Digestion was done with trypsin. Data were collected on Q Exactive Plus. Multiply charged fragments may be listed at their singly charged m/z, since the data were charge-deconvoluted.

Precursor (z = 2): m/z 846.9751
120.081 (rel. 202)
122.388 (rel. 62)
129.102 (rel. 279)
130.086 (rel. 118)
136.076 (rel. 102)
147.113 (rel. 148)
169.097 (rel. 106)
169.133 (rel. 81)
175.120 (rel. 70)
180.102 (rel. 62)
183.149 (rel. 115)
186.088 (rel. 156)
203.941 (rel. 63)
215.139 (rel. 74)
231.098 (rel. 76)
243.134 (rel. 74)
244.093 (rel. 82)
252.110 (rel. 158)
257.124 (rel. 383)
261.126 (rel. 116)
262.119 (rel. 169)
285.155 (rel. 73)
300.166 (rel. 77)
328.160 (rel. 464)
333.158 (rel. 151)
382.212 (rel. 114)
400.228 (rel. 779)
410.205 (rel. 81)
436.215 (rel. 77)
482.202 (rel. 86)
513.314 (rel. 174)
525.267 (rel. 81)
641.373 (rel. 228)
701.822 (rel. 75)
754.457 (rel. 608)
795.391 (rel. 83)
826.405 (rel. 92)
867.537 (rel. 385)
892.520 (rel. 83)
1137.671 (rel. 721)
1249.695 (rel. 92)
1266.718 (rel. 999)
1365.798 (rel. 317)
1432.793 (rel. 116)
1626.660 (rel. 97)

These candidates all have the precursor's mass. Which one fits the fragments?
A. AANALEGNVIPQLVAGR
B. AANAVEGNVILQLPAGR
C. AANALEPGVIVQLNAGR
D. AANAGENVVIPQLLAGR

Answer: B
b and y ions matched in the spectrum: 4 for A, 12 for B, 4 for C and 7 for D.

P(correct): 99%
Peak assignments: y12 at 1266.718; y4 at 400.228; y11 at 1137.671; y7 at 754.457; b4 at 328.160; y8 at 867.537; b3 at 257.124; y13 at 1365.798; y6 at 641.373; y5 at 513.314; internal AN at 186.088; internal PA at 169.097; b9 at 826.405; y12-NH3 at 1249.695; b5-NH3 at 410.205; a4 at 300.166; internal NAV at 285.155; y1 at 175.120